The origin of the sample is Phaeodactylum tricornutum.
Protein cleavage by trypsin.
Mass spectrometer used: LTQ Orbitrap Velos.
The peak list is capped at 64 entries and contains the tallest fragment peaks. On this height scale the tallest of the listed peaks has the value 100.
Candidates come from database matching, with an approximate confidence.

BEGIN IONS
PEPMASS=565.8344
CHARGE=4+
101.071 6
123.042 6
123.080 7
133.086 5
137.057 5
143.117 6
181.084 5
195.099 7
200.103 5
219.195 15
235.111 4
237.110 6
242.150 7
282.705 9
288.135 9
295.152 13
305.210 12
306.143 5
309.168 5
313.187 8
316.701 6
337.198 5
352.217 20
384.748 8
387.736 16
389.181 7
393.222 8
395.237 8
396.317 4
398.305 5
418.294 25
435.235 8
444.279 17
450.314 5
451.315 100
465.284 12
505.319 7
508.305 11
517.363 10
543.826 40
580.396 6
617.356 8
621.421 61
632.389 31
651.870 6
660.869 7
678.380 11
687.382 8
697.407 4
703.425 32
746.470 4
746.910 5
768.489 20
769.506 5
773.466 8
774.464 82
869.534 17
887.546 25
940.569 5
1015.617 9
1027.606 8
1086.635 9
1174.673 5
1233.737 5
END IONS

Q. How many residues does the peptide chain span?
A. A total of 16 residues.

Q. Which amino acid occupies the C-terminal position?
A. It is lysine (K).

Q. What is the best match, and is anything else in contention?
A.
1. [+304.2054]-LVDAAIQAFSATFGLK[+304.2054]: 99%

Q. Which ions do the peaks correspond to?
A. 101.071 (Q immonium); 200.103 (int. QA); 242.150 (int. IQ); 282.705 (y2++); 288.135 (int. AFS-H2O); 305.210 (intact tag); 306.143 (int. AFS); 313.187 (int. AIQ); 384.748 (y4++); 418.294 (b1+); 451.315 (y1+); 517.363 (b2+); 621.421 (y3+); 632.389 (b3+); 678.380 (y10-H2O++); 687.382 (y10++); 703.425 (b4+); 746.470 (a5+); 768.489 (y4+); 774.464 (b5+); 869.534 (y5+); 887.546 (b6+); 940.569 (y6+); 1027.606 (y7+); 1086.635 (b8+); 1174.673 (y8+)

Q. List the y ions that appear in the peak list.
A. y1, y2, y3, y4, y5, y6, y7, y8 and y10.

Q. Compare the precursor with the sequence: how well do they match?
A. The theoretical value, m/z 565.8345, yields a relative error of -0.1 ppm.